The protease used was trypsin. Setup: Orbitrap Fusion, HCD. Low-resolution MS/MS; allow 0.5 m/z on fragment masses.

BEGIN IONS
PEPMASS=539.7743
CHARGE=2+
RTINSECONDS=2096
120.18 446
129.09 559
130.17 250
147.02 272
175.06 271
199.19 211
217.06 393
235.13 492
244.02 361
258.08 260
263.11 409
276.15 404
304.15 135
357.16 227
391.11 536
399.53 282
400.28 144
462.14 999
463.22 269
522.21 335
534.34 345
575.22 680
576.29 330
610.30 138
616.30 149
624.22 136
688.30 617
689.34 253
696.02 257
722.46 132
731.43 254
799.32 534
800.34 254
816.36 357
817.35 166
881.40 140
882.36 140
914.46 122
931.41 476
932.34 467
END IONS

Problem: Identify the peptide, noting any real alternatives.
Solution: FDQLLGEEK
How sure: high

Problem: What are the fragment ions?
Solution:
129.09	y1-H2O
147.02	y1
235.13	a2
258.08	y2-H2O
263.11	b2
276.15	y2
391.11	b3
462.14	y4
463.22	y4 isotope
575.22	y5
576.29	y5 isotope
688.30	y6
689.34	y6 isotope
816.36	y7
817.35	y7 isotope
914.46	y8-NH3 or b8-H2O
931.41	y8

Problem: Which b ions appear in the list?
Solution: b2 and b3.

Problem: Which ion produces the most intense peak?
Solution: m/z 462.14 = y4; the last 4 residues (GEEK), charge 1+.